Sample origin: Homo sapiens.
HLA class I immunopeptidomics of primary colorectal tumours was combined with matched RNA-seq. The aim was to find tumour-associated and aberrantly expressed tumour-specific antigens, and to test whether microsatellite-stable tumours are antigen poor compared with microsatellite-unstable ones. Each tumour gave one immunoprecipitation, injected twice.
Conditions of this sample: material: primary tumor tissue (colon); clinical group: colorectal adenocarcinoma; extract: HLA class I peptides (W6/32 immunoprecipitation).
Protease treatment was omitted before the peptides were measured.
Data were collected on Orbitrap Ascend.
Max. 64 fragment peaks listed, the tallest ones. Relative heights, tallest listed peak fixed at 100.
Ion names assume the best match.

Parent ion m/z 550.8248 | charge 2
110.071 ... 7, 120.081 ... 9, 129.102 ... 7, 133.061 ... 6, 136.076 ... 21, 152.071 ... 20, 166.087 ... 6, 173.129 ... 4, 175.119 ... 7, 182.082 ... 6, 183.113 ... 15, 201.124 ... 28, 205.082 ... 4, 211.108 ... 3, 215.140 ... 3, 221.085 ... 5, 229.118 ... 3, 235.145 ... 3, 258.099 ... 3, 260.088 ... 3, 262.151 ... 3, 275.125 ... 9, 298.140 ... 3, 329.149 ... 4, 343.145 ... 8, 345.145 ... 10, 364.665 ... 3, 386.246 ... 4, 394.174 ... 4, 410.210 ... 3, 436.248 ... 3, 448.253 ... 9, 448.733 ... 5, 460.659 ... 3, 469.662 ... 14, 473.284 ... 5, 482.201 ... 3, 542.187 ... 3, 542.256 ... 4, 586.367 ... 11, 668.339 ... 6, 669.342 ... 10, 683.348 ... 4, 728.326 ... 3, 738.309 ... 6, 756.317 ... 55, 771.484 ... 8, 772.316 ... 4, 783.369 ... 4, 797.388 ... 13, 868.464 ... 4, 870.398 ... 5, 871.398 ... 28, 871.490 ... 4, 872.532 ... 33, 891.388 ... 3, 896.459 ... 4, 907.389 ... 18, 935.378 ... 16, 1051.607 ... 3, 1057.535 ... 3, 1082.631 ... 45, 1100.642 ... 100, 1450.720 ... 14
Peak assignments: y1 +R = 175.119 | y4 +QVA = 473.284 | y5 +L = 586.367 | y7 +GK = 771.484 | y7^2+ = 386.246 | y8 +T = 872.532 | b2 +EV = 229.118 | b2-H2O = 211.108 | a2 = 201.124 | parent = 1100.642
Best hit: EVTGKLQVAR (confidence 0.99)
Formula: C47H85N15O15
Precursor error: +0.1 ppm
Intensity explained: 30%
Protein: Pre-mRNA-processing factor 6 (PRPF6, O94906)
Protein positions: 320-329
Observed mass: 1099.635 Da
Stretches of unproven order: E1-V2, G4-K5, Q7-A9
Another precursor seems to contribute: EVSDGYSVSR/2 at m/z 549.76, with y2 = 262.151 | y4 = 448.253 | y6 = 668.339 | y7 = 783.369 | y8 = 870.398